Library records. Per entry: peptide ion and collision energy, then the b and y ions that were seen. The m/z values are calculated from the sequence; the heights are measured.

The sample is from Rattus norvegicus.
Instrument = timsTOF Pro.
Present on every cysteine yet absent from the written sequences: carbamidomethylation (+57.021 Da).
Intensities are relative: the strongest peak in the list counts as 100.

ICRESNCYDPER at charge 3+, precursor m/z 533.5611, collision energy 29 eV
401.214 83 y3
420.171 100 y6^2
460.689 79 b7^2
516.241 8 y4
559.266 53 b4
599.734 72 b9^2
663.281 80 y10^2
679.305 57 y5
743.296 65 y11^2
760.341 74 b6
839.335 35 y6
920.371 49 b7

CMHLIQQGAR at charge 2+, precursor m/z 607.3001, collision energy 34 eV
303.178 43 y3
429.137 40 b3
431.236 19 y4
542.221 76 b4
559.295 28 y5
672.379 55 y6
785.463 100 y7
922.522 38 y8
968.444 30 b8

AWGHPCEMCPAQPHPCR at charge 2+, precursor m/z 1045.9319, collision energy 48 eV
432.202 84 y3
452.204 95 b4
666.314 66 y5
709.287 95 b6
794.373 100 y6
1297.491 100 b11
1659.661 77 b14